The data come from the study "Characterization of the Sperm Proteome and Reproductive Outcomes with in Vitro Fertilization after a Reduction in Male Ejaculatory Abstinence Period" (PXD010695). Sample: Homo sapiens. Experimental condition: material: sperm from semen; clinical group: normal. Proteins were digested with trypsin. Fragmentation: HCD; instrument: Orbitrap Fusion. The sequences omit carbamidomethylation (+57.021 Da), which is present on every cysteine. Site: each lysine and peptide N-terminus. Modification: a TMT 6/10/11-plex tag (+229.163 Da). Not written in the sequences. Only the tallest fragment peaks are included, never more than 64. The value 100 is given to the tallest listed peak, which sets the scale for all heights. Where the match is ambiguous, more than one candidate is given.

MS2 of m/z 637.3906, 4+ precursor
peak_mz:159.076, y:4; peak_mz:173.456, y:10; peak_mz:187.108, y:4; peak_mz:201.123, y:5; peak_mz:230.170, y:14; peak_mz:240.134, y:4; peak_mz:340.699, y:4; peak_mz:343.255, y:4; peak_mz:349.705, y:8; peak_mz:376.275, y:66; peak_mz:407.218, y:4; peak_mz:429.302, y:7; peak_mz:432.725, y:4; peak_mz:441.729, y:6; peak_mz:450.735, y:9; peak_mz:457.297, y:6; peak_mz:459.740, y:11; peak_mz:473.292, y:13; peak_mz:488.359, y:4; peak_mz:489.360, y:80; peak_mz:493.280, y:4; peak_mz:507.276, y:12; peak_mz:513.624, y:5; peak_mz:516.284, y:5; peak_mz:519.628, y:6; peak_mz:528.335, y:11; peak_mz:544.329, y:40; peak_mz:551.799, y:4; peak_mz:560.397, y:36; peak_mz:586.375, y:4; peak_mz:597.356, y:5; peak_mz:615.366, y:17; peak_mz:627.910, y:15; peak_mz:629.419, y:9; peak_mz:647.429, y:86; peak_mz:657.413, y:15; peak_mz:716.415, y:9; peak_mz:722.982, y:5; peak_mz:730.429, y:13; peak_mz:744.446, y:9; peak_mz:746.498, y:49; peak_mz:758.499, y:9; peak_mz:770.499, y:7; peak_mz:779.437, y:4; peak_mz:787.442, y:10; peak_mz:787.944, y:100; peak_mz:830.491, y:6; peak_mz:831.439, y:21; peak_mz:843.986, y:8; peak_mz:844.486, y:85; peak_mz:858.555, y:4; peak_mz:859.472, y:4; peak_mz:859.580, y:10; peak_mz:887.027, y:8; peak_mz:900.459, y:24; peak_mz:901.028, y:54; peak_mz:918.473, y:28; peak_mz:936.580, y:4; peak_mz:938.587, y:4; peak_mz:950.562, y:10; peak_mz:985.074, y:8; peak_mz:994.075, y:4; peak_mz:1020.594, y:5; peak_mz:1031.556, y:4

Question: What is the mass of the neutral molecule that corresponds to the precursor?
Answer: Evaluating 4 × (m/z − 1.00728) gives 2545.533 Da.

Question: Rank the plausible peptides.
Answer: INASTDSLAKDLIVSALK
ID confidence: 99%

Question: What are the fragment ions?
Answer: int(AS) = 159.076, int(VS) = 187.108, int(SL) = 201.123, cleaved tag = 230.170, b1 = 343.255, y1 = 376.275, a2 = 429.302, b2 = 457.297, int(KD) = 473.292, y2 = 489.360, b3 = 528.335, int(AKD) = 544.329, y3 = 560.397, int(KDL) = 586.375, b4-H2O = 597.356, b4 = 615.366, y4-H2O = 629.419, y4 = 647.429, int(LAKD) = 657.413, b5 = 716.415, y9^2+ = 722.982, b10^2+ = 730.429, y5 = 746.498, y10^2+ = 758.499, b11-NH3^2+ = 779.437, b11^2+ = 787.944, b6 = 831.439, b12^2+ = 844.486, y12^2+ = 858.555, y6 = 859.580, b7-H2O = 900.459, b13^2+ = 901.028, b7 = 918.473, b14^2+ = 950.562, b15-H2O^2+ = 985.074, b15^2+ = 994.075, b16-H2O^2+ = 1020.594, b8 = 1031.556

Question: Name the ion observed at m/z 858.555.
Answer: m/z 858.555 is due to y12^2+, that is, the last 12 residues (SLAKDLIVSALK), charge 2+.